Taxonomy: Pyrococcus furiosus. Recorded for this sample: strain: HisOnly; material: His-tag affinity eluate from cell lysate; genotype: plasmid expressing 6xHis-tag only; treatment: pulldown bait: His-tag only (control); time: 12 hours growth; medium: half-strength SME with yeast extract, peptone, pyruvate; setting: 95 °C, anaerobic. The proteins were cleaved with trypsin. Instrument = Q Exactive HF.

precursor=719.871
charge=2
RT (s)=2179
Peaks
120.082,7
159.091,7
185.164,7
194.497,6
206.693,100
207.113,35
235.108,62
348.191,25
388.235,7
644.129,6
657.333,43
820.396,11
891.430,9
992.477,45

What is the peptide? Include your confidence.
  SFLVTAYPGDRNV (99%)

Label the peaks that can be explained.
Imm-F = 120.082, a2 = 207.113, b2 = 235.108, b3 = 348.191, y3 = 388.235, y6 = 657.333, y7 = 820.396, y8 = 891.430, y9 = 992.477

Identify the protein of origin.
Riboflavin-specific deaminase (PF0062, Q8U4L9), residues 342 to 354.

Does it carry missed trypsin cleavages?
Yes, 1; the enzyme did not cut after R11.